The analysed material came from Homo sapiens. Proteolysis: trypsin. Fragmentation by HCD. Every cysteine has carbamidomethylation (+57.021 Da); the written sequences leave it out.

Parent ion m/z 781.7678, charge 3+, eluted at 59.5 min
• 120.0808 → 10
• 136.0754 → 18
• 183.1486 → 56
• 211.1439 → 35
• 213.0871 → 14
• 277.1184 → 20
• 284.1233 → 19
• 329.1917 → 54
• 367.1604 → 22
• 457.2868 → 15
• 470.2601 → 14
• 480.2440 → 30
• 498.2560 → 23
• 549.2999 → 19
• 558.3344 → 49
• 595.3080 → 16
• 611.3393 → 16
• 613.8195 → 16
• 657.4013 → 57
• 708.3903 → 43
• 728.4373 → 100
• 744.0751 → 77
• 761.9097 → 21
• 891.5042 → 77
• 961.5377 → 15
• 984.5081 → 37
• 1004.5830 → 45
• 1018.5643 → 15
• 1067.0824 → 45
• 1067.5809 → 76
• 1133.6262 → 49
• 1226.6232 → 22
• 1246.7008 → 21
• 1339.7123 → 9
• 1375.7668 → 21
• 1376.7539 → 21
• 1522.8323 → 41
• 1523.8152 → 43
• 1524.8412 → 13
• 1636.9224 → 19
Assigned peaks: 728.4373 [y7]; 891.5042 [y8]; 744.0751 [y20+++]; 1067.5809 [y19++ iso1]; 657.4013 [y6]; 183.1486 [a2]; 329.1917 [y3]; 1133.6262 [y10]; 558.3344 [y5]; 1067.0824 [y19++]; 1004.5830 [y9]; 708.3903 [b7]; 1522.8323 [y13]; 211.1439 [b2]; 498.2560 [int PDATL]; 1246.7008 [y11]; 1375.7668 [y12]; 761.9097 [y13++]; 277.1184 [int FE]; 284.1233 [int PDA]; 136.0754 [imm. Y]; 611.3393 [int PDATLI]; 595.3080 [b6]; 457.2868 [y4]; 1018.5643 [y18++]; 213.0871 [int PD]; 120.0808 [imm. F]; 1339.7123 [b12]
Candidate: IPPDATLIFEIELYAVTKGPR
Probability: 0.99
Modifications: none
Formula: C110H175N25O31
Calculated mass: 2342.2886 Da
Precursor mass error: -3.0 ppm
Source protein: Peptidyl-prolyl cis-trans isomerase FKBP7 (FKBP7, Q9Y680)
Taxon: Homo sapiens
Residues whose order the peaks leave open: D4-T6, G19-R21